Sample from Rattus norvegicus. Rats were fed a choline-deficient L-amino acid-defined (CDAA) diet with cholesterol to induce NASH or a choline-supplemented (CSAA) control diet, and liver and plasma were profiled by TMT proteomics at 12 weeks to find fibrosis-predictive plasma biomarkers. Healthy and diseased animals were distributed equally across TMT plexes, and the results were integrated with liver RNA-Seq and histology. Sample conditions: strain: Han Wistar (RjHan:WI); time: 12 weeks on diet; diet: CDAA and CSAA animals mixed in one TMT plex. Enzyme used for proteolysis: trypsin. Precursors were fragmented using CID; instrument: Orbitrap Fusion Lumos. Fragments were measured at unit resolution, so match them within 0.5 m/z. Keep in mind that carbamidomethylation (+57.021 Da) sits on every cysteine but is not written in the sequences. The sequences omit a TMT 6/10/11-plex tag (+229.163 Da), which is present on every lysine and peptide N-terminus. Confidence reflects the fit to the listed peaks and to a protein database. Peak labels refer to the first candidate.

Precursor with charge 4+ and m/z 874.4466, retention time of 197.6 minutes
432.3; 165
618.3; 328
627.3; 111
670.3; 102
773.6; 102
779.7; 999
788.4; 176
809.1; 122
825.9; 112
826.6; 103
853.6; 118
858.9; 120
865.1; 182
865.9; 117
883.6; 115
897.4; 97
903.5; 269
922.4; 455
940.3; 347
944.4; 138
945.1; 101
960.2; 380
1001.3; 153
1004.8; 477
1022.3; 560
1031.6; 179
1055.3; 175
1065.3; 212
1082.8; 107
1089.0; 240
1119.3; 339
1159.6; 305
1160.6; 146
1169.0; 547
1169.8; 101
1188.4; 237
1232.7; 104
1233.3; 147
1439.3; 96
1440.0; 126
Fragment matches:
mz,ion
432.3,y4
618.3,y5
788.4,y7
809.1,y14^2
825.9,b10^2
883.6,b11^2
903.5,y8
940.3,b12^2
1004.8,b13^2
1031.6,y9
1055.3,b14^2
1119.3,b15^2
1159.6,y10
1160.6,y10+i
1169.0,b16^2
1232.7,b17^2
1439.3,b21^2
Likeliest peptide: TVEDYQTLNKDIETQVQQDGLWEAGR
Certainty: 99%
Monoisotopic mass: 3493.7731 Da | Precursor error: -4.5 ppm | Taxon: Rattus norvegicus | Observed mass: 3493.757 Da | Stretches of unproven order: T1-K10, G20-L21, E23-R26